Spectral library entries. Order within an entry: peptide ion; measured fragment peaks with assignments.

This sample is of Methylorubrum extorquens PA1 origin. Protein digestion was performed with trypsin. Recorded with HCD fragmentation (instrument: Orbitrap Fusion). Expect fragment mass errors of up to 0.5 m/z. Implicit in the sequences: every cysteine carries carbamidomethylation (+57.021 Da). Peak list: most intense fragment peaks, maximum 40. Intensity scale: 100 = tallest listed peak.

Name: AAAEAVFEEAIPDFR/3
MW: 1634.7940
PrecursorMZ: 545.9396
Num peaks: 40
115.29 14
120.17 15 immonium F
130.19 20
136.14 14
185.07 15
213.13 17
267.63 31 y4^2
277.18 16
322.12 85 y2
323.26 14
343.05 17 b4
364.19 13
425.51 13
426.47 18
437.14 13 y3
439.01 13
441.18 20
443.42 15
446.20 21
450.38 46
466.10 13
492.89 13
509.50 14
513.36 13 b6
527.98 20
534.31 100 y4
535.28 30 y4 iso1
594.89 14
623.47 21
629.67 16
647.30 17 y5 or y11^2
687.39 13
703.42 13
718.33 15 y6
803.49 18
847.49 17 y7
849.01 15
899.68 18
901.53 14
918.56 15 b9
Probability correct: 0.99

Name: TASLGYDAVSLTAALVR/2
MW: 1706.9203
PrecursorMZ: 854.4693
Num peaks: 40
136.26 31 immonium Y
172.06 59
173.18 18
175.04 24 y1
242.23 30 b3-H2O
259.82 20
272.13 27
284.16 19
338.20 19
356.49 23
385.27 21
418.13 78
436.00 23
512.91 20
529.31 20 y5
532.26 21
603.23 22
604.16 17
617.72 19
630.52 18 y6
631.43 17
650.32 21
702.41 23
719.02 18
830.56 100 y8
831.55 66 y8 iso1
832.53 24
912.25 23
929.64 24 y9
946.63 28
980.03 21
1000.72 29 y10
1001.72 24
1059.59 18
1115.65 18 y11
1116.76 33
1173.76 27
1174.70 29
1336.71 32
1373.92 21
Probability correct: 0.99